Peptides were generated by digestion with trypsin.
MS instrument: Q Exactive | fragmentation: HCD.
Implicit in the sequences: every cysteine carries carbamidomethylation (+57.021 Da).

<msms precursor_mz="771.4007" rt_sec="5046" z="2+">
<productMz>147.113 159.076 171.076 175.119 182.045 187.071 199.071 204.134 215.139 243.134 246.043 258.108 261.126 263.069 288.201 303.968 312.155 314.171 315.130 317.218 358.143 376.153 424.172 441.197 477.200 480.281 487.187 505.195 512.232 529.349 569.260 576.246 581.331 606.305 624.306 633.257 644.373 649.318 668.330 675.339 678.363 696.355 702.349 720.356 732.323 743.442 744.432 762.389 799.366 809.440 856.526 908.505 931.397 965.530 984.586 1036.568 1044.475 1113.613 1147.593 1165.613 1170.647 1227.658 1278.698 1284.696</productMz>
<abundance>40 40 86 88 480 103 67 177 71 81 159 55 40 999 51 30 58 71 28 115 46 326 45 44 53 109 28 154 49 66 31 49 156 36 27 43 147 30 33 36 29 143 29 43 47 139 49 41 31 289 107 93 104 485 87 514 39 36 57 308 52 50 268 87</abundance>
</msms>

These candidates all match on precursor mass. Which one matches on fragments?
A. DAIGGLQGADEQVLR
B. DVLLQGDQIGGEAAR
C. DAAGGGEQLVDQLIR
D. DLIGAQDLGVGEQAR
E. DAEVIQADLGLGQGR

DAAGGGEQLVDQLIR, labeled C. b and y ions matched in the spectrum: 5 for A, 1 for B, 16 for C, 1 for D and 3 for E.

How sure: 99%
Annotated peaks: 159.076 (a2); 175.119 (y1); 187.071 (b2); 258.108 (b3); 288.201 (y2); 315.130 (b4); 529.349 (y4); 644.373 (y5); 678.363 (y13++); 743.442 (y6); 762.389 (parent-H2O++); 799.366 (b9); 856.526 (y7); 984.586 (y8); 1113.613 (y9); 1170.647 (y10); 1227.658 (y11); 1284.696 (y12)
Probably co-isolated: DM(ox)LEAGVLDTYLGK (2+, m/z 770.88): 147.113 (y1); 204.134 (y2); 263.069 (b2); 317.218 (y3); 376.153 (b3); 480.281 (y4); 505.195 (b4); 581.331 (y5); 633.257 (b6); 696.355 (y6); 732.323 (b7); 809.440 (y7); 908.505 (y8); 965.530 (y9); 1036.568 (y10); 1165.613 (y11); 1278.698 (y12)